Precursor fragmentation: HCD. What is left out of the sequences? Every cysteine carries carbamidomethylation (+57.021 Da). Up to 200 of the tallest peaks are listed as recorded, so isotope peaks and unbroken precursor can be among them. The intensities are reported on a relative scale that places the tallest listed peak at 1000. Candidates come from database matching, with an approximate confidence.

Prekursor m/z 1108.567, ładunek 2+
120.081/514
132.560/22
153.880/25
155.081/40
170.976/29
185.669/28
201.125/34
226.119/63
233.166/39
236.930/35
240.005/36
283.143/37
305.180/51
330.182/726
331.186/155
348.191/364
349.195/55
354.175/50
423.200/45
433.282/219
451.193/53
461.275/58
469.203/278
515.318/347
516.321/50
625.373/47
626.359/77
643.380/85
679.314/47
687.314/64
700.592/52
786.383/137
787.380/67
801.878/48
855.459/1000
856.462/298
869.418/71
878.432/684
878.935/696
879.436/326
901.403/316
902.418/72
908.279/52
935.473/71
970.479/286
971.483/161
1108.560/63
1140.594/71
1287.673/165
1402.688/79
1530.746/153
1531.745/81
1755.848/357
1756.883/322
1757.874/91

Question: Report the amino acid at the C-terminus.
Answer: K = lysine.

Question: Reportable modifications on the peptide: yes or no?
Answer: No, there is none to report.

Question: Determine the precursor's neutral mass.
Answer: Neutral mass = 2 × (m/z − 1.00728) = 2215.119 Da.

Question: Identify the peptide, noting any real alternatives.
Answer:
* LSFLPGAGADFAVDPDQPLSAK | secure, 99%

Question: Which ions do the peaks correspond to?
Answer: 120.081 imm(F) | 155.081 PG internal | 201.125 b2 | 226.119 QP internal | 283.143 PGAG internal | 305.180 y3 | 330.182 b3-H2O | 331.186 b3-H2O isotope | 348.191 b3 | 349.195 b3 isotope | 354.175 PGAGA internal | 433.282 a4 | 461.275 b4 | 469.203 PGAGAD internal | 515.318 y5 | 516.321 y5 isotope | 625.373 y6-H2O | 626.359 y6-NH3 | 643.380 y6 | 855.459 y8 | 856.462 y8 isotope | 869.418 y18-H2O++ | 878.432 y18++ | 878.935 y18++ isotope | 879.436 y18++ 2nd isotope | 970.479 y9 | 971.483 y9 isotope | 1108.560 parent++ | 1140.594 y11 | 1287.673 y12 | 1402.688 y13 | 1530.746 y15 | 1531.745 y15 isotope | 1755.848 y18

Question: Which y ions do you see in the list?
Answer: y3, y5, y6, y8, y9, y11, y12, y13, y15 and y18.

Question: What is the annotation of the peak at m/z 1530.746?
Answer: The peak at m/z 1530.746 is y15: the last 15 residues (GADFAVDPDQPLSAK), charge 1+.

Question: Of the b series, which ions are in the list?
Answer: b2, b3 and b4.

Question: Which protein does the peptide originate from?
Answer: Oxidative stress-induced growth inhibitor 1 (OSGIN1, Q9UJX0), residues 402 to 423.